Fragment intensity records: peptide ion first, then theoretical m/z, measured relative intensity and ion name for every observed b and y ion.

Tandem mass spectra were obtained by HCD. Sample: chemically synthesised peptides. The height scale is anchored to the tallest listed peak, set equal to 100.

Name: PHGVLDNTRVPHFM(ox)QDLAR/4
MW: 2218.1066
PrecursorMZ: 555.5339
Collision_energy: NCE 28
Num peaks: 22
175.1190 5 y1
235.1190 36 b2
359.2401 8 y3
375.1842 3 y6++
441.9021 5 b12+++
448.7184 15 y7++
474.2671 5 y4
534.2719 100 y13+++
539.9366 5 b14+++
545.2936 8 b10++
565.7742 5 y9++
602.3256 15 y5
610.3090 10 y15+++
615.3084 3 y10++
619.3198 13 b6
643.3317 5 y16+++
662.3495 100 b12++
708.0252 23 y18+++
749.3610 8 y6
800.9043 3 y13++
858.4177 5 y14++
914.9598 5 y15++

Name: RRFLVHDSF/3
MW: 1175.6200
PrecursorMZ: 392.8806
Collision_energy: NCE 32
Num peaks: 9
157.1084 6 b2++
166.0863 62 y1
253.1183 15 y2
287.1846 16 b4++
336.7188 77 b5++
405.2483 84 b6++
462.7617 100 b7++
506.2778 14 b8++
672.4304 22 b5

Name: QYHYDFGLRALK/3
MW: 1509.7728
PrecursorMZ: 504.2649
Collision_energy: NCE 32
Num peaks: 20
147.1128 47 y1
260.1969 7 y2
292.1292 2 b2
329.2239 7 y6++
331.2340 3 y3
402.7581 100 y7++
429.1881 8 b3
460.2716 15 y8++
487.3351 11 y4
541.8033 44 y9++
590.7803 2 b9++
600.4191 15 y5
610.3328 64 y10++
657.4406 66 y6
682.8409 15 b11++
691.8644 8 y11++
707.2784 6 b5
804.5090 45 y7
919.5359 41 y8
1082.5994 24 y9